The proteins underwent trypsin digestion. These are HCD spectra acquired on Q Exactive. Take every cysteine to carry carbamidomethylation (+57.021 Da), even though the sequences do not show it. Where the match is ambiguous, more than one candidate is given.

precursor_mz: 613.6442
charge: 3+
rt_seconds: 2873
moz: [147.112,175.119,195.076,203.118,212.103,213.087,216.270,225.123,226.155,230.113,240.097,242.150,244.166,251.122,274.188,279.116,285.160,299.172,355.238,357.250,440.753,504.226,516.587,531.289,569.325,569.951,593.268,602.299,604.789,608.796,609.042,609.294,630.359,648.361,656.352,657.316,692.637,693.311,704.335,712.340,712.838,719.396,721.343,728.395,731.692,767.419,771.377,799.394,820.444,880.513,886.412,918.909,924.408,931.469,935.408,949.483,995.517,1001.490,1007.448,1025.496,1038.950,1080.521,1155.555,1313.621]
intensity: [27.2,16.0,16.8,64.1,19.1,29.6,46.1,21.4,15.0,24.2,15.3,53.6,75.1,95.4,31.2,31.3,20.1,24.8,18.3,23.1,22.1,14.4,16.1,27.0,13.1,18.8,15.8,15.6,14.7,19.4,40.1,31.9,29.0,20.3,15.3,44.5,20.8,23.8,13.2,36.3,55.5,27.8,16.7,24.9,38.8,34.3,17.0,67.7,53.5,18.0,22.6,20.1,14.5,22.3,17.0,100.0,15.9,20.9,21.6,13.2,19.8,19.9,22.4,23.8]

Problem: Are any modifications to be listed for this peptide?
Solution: No, none.

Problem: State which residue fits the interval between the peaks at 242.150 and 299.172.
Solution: A residue mass of 57.021, that of glycine (G), matches the observed gap of 57.022.

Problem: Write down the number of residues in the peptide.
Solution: 16 residues in total.

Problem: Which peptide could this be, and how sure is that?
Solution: LQGVQSACDLHVQEVR - 99%

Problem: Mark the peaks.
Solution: 175.119 = y1, 225.123 = b2-NH3, 242.150 = b2, 274.188 = y2, 299.172 = b3, 440.753 = y7++, 531.289 = y4, 604.789 = y10-H2O++, 630.359 = y5, 657.316 = y11++, 712.340 = y12-H2O++, 712.838 = y12-NH3++, 721.343 = y12++, 767.419 = y6, 799.394 = y14++, 995.517 = y8, 1155.555 = y9, 1313.621 = y11
Probably co-isolated: FMETATESLAK/2 at m/z 614.30, with 147.112 = y1, 279.116 = b2, 719.396 = y7, 820.444 = y8, 949.483 = y9, 1080.521 = y10